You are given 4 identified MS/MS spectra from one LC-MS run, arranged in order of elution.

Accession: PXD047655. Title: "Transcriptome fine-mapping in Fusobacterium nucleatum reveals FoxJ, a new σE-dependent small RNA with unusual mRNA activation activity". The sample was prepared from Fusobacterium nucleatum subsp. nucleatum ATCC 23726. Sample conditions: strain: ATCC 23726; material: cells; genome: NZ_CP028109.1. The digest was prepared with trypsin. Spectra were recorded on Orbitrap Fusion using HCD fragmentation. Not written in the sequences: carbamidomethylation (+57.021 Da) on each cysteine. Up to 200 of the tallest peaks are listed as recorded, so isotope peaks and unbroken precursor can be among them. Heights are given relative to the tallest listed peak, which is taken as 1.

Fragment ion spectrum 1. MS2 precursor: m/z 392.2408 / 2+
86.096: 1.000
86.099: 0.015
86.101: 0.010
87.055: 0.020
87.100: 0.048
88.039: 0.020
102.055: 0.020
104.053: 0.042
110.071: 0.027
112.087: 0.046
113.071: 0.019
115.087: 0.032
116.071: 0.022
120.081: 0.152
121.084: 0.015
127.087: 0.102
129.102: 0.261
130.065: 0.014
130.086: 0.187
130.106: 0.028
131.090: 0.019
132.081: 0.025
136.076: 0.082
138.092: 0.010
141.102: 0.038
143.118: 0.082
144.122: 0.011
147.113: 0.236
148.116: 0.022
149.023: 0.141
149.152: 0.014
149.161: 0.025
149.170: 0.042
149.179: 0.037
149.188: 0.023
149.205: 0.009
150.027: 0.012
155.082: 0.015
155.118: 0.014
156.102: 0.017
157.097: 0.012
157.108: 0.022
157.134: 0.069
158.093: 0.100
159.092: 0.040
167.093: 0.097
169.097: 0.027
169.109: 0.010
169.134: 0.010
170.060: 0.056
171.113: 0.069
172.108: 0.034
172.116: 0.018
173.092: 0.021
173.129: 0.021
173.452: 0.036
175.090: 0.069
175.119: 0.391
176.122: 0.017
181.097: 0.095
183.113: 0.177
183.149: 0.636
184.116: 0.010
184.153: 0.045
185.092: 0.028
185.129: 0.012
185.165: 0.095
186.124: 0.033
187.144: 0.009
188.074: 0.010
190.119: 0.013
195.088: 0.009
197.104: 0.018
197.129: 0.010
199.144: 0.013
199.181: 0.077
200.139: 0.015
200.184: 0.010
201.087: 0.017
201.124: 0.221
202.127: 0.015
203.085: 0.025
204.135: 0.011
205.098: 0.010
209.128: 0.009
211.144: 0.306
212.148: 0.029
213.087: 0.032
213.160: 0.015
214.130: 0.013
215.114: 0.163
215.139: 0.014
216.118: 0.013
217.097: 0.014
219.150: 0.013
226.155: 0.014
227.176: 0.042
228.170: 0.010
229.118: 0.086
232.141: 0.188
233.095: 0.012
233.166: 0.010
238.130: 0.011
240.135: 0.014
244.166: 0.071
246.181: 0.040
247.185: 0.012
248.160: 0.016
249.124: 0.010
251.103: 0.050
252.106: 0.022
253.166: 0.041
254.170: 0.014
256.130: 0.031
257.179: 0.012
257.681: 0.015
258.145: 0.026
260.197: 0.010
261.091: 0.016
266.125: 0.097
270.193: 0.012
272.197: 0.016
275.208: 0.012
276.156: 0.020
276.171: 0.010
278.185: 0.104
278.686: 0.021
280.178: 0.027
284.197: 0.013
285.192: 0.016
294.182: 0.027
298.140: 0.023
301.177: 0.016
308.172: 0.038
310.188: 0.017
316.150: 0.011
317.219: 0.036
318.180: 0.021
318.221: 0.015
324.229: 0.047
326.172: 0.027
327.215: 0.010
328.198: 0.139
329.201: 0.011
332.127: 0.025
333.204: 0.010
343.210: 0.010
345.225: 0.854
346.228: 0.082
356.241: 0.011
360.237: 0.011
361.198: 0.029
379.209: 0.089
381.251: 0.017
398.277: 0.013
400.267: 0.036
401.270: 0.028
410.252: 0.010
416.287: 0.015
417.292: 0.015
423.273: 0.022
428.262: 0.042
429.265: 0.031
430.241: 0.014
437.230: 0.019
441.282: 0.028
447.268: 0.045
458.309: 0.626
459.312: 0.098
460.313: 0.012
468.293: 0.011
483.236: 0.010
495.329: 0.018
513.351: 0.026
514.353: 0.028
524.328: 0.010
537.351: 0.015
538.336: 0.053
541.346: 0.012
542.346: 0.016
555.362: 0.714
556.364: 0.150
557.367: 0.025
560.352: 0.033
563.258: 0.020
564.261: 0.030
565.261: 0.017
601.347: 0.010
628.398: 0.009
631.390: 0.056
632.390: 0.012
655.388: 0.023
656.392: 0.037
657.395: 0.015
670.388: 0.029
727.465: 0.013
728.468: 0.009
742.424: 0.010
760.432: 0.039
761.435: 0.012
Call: IDPIIGR (prob. 99%)
Monoisotopic mass: 782.4650 Da
Share of listed intensity explained: 59%
Backbone bonds with an ion: 6 of 6
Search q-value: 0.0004
Ion assignments: 175.119: y1; 232.141: y2; 345.225: y3; 458.309: y4; 555.362: y5; 278.185: y5++; 670.388: y6; 229.118: b2; 326.172: b3; 157.108: y1-H2O; 158.093: y1-NH3; 214.130: y2-H2O; 215.114: y2-NH3; 327.215: y3-H2O; 328.198: y3-NH3; 441.282: y4-NH3; 538.336: y5-NH3; 201.124: a2; 143.118: IG-CO internal; 171.113: IG internal; 183.149: PI-CO internal; 185.092: DP-CO internal; 199.181: II-CO internal; 211.144: PI internal; 213.087: DP internal; 227.176: II internal; 284.197: IIG internal; 324.229: PII internal; 381.251: PIIG internal; 86.096: L/I immonium; 88.039: D immonium; 112.087: R-NH3 immonium; 144.122: IG-CO internal isotope; 172.116: IG internal isotope; 176.122: y1 isotope; 184.153: PI-CO internal isotope; 200.184: II-CO internal isotope; 202.127: a2 isotope; 212.148: PI internal isotope; 216.118: y2-NH3 isotope; 278.686: y5++ isotope; 329.201: y3-NH3 isotope; 346.228: y3 isotope; 459.312: y4 isotope; 460.313: y4 2nd isotope; 556.364: y5 isotope; 557.367: y5 2nd isotope

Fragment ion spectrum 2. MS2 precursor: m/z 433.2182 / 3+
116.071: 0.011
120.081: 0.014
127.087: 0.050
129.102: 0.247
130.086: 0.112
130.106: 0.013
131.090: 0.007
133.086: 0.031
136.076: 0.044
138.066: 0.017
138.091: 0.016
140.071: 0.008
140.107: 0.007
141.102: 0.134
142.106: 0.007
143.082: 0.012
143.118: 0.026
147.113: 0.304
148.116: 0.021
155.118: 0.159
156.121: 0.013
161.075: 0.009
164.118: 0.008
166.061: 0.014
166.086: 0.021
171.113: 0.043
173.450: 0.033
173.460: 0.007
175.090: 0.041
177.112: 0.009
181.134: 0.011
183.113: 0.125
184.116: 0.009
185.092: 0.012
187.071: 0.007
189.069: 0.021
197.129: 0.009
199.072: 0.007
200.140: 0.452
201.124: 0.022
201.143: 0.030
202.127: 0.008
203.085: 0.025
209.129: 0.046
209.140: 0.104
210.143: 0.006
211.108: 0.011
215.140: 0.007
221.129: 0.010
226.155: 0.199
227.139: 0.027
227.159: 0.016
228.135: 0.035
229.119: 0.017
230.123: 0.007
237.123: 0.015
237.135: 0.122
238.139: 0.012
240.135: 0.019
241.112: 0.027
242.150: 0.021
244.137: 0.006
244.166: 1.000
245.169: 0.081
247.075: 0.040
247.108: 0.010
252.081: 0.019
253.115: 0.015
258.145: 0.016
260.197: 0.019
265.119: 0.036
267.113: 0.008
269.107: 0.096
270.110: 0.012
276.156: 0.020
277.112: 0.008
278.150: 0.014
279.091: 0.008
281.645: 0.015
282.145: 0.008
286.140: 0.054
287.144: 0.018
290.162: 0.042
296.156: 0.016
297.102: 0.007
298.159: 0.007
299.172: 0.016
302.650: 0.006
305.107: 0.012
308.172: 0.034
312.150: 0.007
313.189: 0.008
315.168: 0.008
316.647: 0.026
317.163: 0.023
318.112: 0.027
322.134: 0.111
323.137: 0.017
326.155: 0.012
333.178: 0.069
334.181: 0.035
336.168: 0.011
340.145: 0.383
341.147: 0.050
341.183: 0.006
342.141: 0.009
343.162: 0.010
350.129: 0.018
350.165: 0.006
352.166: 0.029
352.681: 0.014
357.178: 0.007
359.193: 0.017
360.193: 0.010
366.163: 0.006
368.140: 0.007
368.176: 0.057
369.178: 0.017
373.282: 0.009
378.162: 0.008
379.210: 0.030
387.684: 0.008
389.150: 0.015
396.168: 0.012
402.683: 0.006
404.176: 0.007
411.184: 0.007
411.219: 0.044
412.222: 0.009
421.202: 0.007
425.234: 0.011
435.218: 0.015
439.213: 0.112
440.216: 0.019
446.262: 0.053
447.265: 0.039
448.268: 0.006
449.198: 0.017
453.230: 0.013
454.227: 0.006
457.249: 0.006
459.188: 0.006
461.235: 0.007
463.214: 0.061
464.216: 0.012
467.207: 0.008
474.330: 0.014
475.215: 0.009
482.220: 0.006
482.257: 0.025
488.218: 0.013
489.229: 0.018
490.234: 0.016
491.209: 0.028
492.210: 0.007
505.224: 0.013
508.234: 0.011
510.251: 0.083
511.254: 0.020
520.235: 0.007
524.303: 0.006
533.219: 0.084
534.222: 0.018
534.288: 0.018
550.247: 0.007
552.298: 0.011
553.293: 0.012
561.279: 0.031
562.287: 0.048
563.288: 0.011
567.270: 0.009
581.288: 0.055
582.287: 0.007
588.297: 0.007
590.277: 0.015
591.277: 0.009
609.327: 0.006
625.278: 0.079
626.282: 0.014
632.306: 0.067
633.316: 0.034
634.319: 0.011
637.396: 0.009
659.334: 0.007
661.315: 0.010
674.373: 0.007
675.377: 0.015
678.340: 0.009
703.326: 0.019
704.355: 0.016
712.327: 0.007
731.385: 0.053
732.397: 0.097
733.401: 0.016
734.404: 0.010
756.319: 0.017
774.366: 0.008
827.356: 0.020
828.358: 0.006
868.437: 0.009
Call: NIAMHVAAMDPK (prob. 99%)
Monoisotopic mass: 1296.6319 Da
Share of listed intensity explained: 48%
Backbone bonds with an ion: 8 of 11
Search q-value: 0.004
Ion assignments: 147.113: y1; 244.166: y2; 359.193: y3; 632.306: y6; 868.437: y8; 228.135: b2; 299.172: b3; 567.270: b5; 129.102: y1-H2O; 130.086: y1-NH3; 226.155: y2-H2O; 227.139: y2-NH3; 341.183: y3-H2O; 211.108: b2-NH3; 550.247: b5-NH3; 200.140: a2; 242.150: VAA internal; 308.172: HVA internal; 318.112: AMD internal; 340.145: AMH internal; 368.176: MHV internal; 379.210: HVAA internal; 389.150: AAMD internal; 439.213: AMHV internal; 453.230: IAMH internal; 130.106: y1-H2O isotope; 131.090: y1-NH3 isotope; 148.116: y1 isotope; 201.143: a2 isotope; 227.159: y2-H2O isotope; 245.169: y2 isotope; 341.147: AMH internal isotope; 369.178: MHV internal isotope; 440.216: AMHV internal isotope

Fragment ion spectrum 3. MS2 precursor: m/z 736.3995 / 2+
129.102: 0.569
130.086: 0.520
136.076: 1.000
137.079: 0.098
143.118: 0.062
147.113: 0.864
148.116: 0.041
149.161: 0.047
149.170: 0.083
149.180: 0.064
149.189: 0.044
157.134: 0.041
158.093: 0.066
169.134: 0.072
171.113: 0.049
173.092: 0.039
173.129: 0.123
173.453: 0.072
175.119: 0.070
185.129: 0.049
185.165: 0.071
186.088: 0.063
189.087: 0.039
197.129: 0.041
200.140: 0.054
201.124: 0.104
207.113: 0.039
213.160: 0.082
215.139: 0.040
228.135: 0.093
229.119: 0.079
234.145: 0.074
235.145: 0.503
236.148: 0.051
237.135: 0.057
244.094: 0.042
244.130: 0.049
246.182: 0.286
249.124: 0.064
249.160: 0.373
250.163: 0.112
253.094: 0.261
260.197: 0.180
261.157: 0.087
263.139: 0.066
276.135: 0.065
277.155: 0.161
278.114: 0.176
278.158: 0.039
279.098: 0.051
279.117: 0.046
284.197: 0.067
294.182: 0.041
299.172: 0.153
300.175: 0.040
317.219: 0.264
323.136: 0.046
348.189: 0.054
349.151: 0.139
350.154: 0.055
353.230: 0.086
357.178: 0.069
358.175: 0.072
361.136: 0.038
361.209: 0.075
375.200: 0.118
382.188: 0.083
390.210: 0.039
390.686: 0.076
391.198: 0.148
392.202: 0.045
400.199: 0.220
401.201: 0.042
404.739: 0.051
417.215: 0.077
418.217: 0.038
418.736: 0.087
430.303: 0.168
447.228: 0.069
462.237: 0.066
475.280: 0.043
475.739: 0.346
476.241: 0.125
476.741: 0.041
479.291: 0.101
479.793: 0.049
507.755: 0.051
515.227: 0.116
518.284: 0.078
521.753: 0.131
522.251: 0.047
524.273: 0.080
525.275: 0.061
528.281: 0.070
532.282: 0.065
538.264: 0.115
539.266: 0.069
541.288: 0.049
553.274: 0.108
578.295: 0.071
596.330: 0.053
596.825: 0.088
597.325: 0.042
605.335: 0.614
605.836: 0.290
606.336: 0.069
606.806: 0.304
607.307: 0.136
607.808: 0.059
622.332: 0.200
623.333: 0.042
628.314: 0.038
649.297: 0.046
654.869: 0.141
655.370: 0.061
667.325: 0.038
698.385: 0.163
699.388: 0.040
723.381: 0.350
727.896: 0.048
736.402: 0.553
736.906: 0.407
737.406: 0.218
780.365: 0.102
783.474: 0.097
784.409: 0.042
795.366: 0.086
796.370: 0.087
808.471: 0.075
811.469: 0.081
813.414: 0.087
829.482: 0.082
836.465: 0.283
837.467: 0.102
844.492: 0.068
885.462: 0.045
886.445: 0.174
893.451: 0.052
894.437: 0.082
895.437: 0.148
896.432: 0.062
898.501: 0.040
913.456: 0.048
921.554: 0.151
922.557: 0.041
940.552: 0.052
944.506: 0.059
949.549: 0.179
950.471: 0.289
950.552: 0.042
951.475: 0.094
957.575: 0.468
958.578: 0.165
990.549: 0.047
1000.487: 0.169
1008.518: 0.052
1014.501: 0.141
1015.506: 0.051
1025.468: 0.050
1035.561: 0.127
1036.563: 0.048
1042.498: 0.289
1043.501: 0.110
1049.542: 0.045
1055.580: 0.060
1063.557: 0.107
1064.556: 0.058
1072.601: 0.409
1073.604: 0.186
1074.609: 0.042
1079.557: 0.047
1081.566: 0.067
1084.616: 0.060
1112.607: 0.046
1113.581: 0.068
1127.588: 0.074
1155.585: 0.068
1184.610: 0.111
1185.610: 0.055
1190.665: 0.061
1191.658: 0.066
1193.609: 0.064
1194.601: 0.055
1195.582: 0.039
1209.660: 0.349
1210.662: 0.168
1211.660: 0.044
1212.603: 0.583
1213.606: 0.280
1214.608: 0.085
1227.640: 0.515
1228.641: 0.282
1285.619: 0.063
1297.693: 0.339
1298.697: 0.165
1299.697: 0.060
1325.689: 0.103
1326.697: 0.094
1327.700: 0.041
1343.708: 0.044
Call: YVHDLREELGIK (prob. 99%)
Monoisotopic mass: 1470.7831 Da
Share of listed intensity explained: 56%
Backbone bonds with an ion: 11 of 11
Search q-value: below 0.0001
Ion assignments: 147.113: y1; 260.197: y2; 317.219: y3; 430.303: y4; 844.492: y7; 957.575: y8; 479.291: y8++; 1072.601: y9; 1209.660: y10; 605.335: y10++; 654.869: y11++; 263.139: b2; 400.199: b3; 515.227: b4; 628.314: b5; 784.409: b6; 913.456: b7; 1042.498: b8; 521.753: b8++; 1155.585: b9; 578.295: b9++; 1212.603: b10; 606.806: b10++; 1325.689: b11; 129.102: y1-H2O; 130.086: y1-NH3; 940.552: y8-NH3; 1055.580: y9-NH3; 1191.658: y10-H2O; 596.330: y10-H2O++; 596.825: y10-NH3++; 382.188: b3-H2O; 895.437: b7-H2O; 1025.468: b8-NH3; 1195.582: b10-NH3; 235.145: a2; 885.462: a7; 1014.501: a8; 1127.588: a9; 1184.610: a10; 1297.693: a11; 736.402: parent++; 143.118: LG-CO internal; 171.113: LG internal; 201.124: DL-CO internal; 229.119: DL internal; 237.135: VH internal; 253.094: HD internal; 284.197: LGI internal; 528.281: LREE internal; 136.076: Y immonium; 137.079: Y immonium isotope; 148.116: y1 isotope; 236.148: a2 isotope; 401.201: b3 isotope; 479.793: y8++ isotope; 522.251: b8++ isotope; 597.325: y10-NH3++ isotope; 605.836: y10++ isotope; 606.336: y10++ 2nd isotope; 607.307: b10++ isotope; 607.808: b10++ 2nd isotope; 655.370: y11++ isotope; 736.906: parent++ isotope; 737.406: parent++ 2nd isotope; 958.578: y8 isotope; 1015.506: a8 isotope; 1043.501: b8 isotope; 1073.604: y9 isotope; 1074.609: y9 2nd isotope; 1185.610: a10 isotope; 1210.662: y10 isotope; 1211.660: y10 2nd isotope; 1213.606: b10 isotope; 1214.608: b10 2nd isotope; 1298.697: a11 isotope; 1299.697: a11 2nd isotope; 1326.697: b11 isotope; 1327.700: b11 2nd isotope
Apparently also in the isolation window: IYNALVEQYNNK (2+, m/z 734.88): 261.157: y2; 277.155: b2; 375.200: y3; 391.198: b3; 462.237: b4; 538.264: y4; 795.366: y6; 894.437: y7

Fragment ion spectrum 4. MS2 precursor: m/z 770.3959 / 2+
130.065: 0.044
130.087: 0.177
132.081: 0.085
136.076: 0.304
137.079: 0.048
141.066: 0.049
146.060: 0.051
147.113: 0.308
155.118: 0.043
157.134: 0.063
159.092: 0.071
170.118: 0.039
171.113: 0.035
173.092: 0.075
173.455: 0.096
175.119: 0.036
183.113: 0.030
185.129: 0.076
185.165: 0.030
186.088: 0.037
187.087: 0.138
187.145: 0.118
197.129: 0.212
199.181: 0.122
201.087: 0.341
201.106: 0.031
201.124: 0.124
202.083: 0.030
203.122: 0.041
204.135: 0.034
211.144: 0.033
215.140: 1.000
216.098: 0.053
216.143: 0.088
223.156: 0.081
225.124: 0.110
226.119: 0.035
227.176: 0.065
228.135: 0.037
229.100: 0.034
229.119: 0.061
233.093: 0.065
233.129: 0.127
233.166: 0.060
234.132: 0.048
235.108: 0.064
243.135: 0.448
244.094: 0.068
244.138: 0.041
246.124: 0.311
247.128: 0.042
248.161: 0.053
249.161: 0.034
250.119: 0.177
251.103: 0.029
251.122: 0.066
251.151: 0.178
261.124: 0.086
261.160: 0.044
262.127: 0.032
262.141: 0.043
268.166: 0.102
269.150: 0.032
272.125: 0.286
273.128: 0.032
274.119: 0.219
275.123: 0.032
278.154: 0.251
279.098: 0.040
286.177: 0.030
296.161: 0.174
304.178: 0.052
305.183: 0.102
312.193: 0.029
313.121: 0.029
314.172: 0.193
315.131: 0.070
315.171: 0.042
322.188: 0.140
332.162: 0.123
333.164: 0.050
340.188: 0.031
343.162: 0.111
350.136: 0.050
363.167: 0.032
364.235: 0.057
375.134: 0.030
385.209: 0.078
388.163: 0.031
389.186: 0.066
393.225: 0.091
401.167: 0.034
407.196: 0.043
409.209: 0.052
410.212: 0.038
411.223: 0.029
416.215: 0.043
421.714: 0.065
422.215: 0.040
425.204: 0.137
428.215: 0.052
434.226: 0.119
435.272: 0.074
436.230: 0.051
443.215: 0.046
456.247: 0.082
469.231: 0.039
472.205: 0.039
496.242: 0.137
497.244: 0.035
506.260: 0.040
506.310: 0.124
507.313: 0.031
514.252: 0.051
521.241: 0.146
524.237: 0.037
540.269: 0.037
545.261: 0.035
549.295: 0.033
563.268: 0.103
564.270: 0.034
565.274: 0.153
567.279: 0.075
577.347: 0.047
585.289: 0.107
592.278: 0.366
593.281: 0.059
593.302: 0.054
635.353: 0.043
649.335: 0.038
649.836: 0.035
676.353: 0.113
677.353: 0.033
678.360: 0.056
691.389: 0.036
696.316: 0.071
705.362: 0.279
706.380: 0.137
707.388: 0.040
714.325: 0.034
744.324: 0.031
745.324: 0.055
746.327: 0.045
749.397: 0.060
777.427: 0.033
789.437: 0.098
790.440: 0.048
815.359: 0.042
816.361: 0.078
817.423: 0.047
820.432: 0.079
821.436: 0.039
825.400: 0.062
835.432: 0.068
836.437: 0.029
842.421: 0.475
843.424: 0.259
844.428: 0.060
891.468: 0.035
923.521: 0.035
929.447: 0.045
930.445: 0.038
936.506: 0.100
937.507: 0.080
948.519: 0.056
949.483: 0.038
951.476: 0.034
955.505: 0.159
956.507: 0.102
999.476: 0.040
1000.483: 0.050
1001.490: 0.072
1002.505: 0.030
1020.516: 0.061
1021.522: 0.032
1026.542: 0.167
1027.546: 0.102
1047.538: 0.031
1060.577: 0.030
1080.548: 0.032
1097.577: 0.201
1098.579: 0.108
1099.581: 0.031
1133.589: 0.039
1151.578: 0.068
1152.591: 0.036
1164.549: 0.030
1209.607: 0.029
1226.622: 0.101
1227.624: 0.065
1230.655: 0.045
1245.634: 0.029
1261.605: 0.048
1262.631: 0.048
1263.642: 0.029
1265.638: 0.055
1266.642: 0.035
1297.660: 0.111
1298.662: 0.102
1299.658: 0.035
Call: ELAEAAIHLANEMK (prob. 99%)
Monoisotopic mass: 1538.7763 Da
Share of listed intensity explained: 54%
Backbone bonds with an ion: 12 of 13
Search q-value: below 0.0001
Ion assignments: 147.113: y1; 278.154: y2; 407.196: y3; 521.241: y4; 592.278: y5; 705.362: y6; 842.421: y7; 421.714: y7++; 955.505: y8; 1026.542: y9; 1097.577: y10; 549.295: y10++; 1226.622: y11; 1297.660: y12; 649.335: y12++; 243.135: b2; 314.172: b3; 443.215: b4; 514.252: b5; 585.289: b6; 835.432: b8; 948.519: b9; 1133.589: b11; 1262.631: b12; 130.087: y1-NH3; 261.124: y2-NH3; 389.186: y3-H2O; 825.400: y7-NH3; 1080.548: y10-NH3; 225.124: b2-H2O; 296.161: b3-H2O; 425.204: b4-H2O; 496.242: b5-H2O; 567.279: b6-H2O; 817.423: b8-H2O; 215.140: a2; 286.177: a3; 157.134: LA-CO internal; 173.092: AE-CO internal; 185.129: LA internal; 186.088: AN internal; 201.087: AE internal; 216.098: NE-CO internal; 223.156: IH-CO internal; 244.094: NE internal; 251.151: IH internal; 272.125: AEA internal; 315.131: ANE internal; 322.188: AIH internal; 343.162: AEAA internal; 364.235: IHL internal; 375.134: NEM internal; 385.209: LAEA internal; 393.225: AAIH internal; 428.215: LANE internal; 435.272: AIHL internal; 436.230: HLAN internal; 216.143: a2 isotope; 244.138: b2 isotope; 262.127: y2-NH3 isotope; 273.128: AEA internal isotope; 422.215: y7++ isotope; 497.244: b5-H2O isotope; 593.281: y5 isotope; 649.836: y12++ isotope; 836.437: b8 isotope; 843.424: y7 isotope; 844.428: y7 2nd isotope; 956.507: y8 isotope; 1027.546: y9 isotope; 1098.579: y10 isotope; 1099.581: y10 2nd isotope; 1227.624: y11 isotope; 1263.642: b12 isotope; 1298.662: y12 isotope; 1299.658: y12 2nd isotope
Apparently also in the isolation window: NYPYALAGYDFDK (2+, m/z 768.86): 262.141: y2; 409.209: y3; 524.237: y4; 744.324: y6; 815.359: y7; 999.476: y9